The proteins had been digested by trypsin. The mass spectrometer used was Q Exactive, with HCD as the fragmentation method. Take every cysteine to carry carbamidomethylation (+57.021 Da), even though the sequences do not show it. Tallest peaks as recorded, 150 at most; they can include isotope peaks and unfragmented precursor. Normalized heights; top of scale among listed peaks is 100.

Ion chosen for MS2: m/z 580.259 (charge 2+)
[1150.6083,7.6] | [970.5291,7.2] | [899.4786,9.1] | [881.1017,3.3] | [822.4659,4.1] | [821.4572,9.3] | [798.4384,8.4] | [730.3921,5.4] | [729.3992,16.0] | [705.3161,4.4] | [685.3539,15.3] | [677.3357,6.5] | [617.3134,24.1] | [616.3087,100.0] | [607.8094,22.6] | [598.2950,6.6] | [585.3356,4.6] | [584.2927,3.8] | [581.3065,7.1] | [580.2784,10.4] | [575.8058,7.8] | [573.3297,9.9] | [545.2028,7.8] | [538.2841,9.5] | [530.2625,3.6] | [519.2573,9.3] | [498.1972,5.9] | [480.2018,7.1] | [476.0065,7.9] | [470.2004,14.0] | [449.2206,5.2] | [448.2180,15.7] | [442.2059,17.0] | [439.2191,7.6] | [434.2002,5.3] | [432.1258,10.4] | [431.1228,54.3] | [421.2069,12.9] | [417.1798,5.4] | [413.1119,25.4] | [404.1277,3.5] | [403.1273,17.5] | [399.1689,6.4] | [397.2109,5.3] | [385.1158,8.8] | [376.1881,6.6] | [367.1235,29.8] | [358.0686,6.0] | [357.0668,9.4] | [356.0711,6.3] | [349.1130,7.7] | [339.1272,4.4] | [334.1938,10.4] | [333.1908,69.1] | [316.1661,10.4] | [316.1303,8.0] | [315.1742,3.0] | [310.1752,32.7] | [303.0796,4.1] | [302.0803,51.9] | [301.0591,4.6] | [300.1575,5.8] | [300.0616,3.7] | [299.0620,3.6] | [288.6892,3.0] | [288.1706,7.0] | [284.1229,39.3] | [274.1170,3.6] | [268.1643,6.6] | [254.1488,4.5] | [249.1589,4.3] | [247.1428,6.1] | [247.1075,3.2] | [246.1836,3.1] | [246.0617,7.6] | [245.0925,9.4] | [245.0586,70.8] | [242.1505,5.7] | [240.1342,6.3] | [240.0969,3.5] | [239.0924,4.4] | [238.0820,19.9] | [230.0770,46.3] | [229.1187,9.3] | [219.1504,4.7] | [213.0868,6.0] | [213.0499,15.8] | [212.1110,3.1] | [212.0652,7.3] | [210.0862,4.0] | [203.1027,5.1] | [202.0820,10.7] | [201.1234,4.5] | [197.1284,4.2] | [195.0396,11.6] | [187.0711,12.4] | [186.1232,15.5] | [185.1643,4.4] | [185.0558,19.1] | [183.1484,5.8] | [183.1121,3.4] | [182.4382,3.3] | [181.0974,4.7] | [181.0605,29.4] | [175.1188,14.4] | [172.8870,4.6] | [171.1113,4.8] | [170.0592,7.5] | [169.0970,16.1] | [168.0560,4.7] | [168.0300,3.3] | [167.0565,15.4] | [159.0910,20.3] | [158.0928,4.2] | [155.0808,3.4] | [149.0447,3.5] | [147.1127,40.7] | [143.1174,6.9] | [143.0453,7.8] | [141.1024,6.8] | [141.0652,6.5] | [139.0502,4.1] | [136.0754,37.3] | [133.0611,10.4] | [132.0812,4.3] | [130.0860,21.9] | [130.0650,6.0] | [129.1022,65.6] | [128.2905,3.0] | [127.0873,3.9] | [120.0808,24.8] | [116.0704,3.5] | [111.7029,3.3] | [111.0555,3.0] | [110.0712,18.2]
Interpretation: M[+15.9949]N[-17.0265]GELPADWK
Certainty: 75%
Alternative assignments: none of these (25%)
Peak identities: y1-H2O (129.1022), y1-NH3 (130.0860), y1 (147.1127), Imm-W (159.0910), b2-CH4SO (181.0605), b3-CH4SO (238.0820), b2 (245.0586), b2 13C (246.0617), int PAD (284.1229), int GEL (300.1575), b3 (302.0803), y2-NH3 (316.1661), y2 (333.1908), y2 13C (334.1938), b4-CH4SO (367.1235), int GELP (397.2109), a4 (403.1273), a4 13C (404.1277), b4-H2O (413.1119), y7-NH3++ (421.2069), b4 (431.1228), b4 13C (432.1258), y3 (448.2180), y3 13C (449.2206), int PADW (470.2004), y4 (519.2573), y5-H2O (598.2950), y5 (616.3087), y5 13C (617.3134), y6 (729.3992)